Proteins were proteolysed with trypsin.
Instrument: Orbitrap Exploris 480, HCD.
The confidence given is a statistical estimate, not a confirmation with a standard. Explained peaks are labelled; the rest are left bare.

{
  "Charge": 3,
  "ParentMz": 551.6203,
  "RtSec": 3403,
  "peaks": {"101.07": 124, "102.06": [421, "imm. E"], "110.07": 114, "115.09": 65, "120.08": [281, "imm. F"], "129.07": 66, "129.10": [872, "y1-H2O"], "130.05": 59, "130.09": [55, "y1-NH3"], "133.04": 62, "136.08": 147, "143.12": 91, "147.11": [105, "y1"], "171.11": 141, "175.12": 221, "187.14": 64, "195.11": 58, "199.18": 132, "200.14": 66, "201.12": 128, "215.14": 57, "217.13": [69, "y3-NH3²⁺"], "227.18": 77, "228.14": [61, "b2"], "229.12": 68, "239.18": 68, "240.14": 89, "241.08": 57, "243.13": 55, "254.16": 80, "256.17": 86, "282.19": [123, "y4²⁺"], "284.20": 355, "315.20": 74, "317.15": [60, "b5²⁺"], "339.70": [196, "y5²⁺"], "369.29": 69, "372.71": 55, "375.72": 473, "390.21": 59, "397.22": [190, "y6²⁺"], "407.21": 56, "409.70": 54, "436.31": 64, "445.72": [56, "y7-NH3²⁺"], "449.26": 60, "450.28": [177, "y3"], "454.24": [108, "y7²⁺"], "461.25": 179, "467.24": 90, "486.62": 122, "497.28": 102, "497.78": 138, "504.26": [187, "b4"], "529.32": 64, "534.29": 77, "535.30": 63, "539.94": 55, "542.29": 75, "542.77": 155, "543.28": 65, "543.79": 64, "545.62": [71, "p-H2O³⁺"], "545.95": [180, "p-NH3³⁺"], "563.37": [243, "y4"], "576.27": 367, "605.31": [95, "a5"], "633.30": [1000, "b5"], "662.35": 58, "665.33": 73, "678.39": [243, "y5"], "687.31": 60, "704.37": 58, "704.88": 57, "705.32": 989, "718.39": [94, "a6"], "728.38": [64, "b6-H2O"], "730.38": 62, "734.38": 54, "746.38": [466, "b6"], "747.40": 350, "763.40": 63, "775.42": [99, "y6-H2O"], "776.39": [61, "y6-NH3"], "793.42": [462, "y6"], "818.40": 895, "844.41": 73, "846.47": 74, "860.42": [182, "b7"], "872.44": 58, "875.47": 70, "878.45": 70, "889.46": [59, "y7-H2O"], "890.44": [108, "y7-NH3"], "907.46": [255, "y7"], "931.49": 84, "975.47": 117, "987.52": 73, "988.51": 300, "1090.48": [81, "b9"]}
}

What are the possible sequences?
ARFEELNN[Deamidated]DLFRK
Estimated probability: 99%
Close rivals: none